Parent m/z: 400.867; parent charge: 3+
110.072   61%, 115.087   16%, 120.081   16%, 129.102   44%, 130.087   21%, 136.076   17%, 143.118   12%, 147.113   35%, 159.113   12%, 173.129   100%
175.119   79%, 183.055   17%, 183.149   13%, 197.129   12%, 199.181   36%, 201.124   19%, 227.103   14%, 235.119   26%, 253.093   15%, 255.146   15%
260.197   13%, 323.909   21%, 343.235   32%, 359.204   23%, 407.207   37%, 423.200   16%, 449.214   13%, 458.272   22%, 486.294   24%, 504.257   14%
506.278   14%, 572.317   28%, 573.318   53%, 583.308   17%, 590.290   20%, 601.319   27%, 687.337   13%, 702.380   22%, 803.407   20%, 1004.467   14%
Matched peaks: 175.119 [y1], 407.207 [y3], 506.278 [y4], 1004.467 [y8], 197.129 [b2], 449.214 [b4], 803.407 [y7-CH4SO], 110.072 [imm. H]
Peptide call: VPHDM[Oxidation]VVTMR, probability 0.98
Explained intensity: 25%; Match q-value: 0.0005; Precursor neutral mass: 1199.579 Da; Residues whose order the peaks leave open: V1-P2, H3-D4, M5-V6, T8-M9

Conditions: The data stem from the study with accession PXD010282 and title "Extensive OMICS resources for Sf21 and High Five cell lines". The study covers Spodoptera frugiperda and Trichoplusia ni. Recorded for this sample: strain: Sf21; material: cells; extract: tryptic peptides, high pH reversed-phase prefractionated; method: MaxQuant Andromeda peak list, HCD FTMS. Peptides were generated by digestion with trypsin. Peaks come from MaxQuant's processed lists, in which most multiply charged fragments are given as 1+.